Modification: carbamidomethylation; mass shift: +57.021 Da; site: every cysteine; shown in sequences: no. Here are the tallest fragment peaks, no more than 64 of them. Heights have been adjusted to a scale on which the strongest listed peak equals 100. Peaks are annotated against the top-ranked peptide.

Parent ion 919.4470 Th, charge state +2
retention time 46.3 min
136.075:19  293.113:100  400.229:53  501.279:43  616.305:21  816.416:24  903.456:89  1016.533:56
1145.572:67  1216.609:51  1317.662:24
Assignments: [(400.229, "y4"), (501.279, "y5"), (616.305, "y6"), (816.416, "y8"), (903.456, "y9"), (1016.533, "y10"), (1145.572, "y11"), (1216.609, "y12"), (1317.662, "y13"), (293.113, "b2"), (136.075, "immonium Y")]
First choice: YELDTAELSSLDTPAGR
How sure: confident
Other contenders: -
PTMs: none | Formula: C78H124N20O31 | Theoretical neutral mass: 1836.8741 Da | Cleavages seen: 10 of 16 | Neutral mass: 1836.879 Da

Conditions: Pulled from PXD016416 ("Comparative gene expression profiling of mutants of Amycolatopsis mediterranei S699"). In terms of species, the sample is from Amycolatopsis mediterranei S699. The sample: material: cells. Digested with trypsin. MS used: Q Exactive.